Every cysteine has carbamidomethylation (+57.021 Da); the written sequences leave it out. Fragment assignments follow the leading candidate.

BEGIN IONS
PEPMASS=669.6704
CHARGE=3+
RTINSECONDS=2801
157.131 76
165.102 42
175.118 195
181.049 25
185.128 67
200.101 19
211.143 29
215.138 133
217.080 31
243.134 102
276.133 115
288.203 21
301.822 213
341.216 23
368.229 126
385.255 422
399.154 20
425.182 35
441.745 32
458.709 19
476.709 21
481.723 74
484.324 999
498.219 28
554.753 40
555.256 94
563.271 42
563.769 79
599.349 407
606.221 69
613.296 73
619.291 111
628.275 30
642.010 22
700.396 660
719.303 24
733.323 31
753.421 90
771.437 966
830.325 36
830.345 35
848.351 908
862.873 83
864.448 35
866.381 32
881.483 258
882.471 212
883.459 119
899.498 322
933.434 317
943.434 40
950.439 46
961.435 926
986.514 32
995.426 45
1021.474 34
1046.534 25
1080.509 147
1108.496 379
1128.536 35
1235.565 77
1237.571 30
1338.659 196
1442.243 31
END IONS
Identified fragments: 175.118 is y1, 288.203 is y2, 385.255 is y3, 484.324 is y4, 599.349 is y5, 700.396 is y6, 771.437 is y7, 899.498 is y8, 243.134 is b2, 733.323 is b6, 848.351 is b7, 961.435 is b8, 1108.496 is b9, 554.753 is b9(2+), 368.229 is y3-NH3, 753.421 is y7-H2O, 881.483 is y8-H2O, 882.471 is y8-NH3, 830.345 is b7-H2O, 215.138 is a2, 933.434 is a8, 1080.509 is a9, 200.101 is int QA, 211.143 is int PL, 217.080 is int TD, 276.133 is int FQ
Suggested sequence: IETHHDDLFQATDVPLR
Confidence: very high
Other possibilities: none
Chemical formula: C88H135N25O29 | Error: +1.8 ppm | Share of listed intensity explained: 79% | Backbone bonds with an ion: 12 of 16 | Taxon: Sordaria macrospora | Neutral mass: 2005.989 Da | Stretches of unproven order: I1-E2, T3-D6

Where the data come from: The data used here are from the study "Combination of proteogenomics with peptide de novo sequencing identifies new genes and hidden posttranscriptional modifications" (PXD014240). The sample analysed here came from Sordaria macrospora. Conditions of this sample: strain: R19027 (wild type); genotype: wild type; genome: PRJNA391581; material: mycelium; time: 7 days; medium: BMM liquid medium; method: trypsin digestion, pH 8. The protease used was trypsin.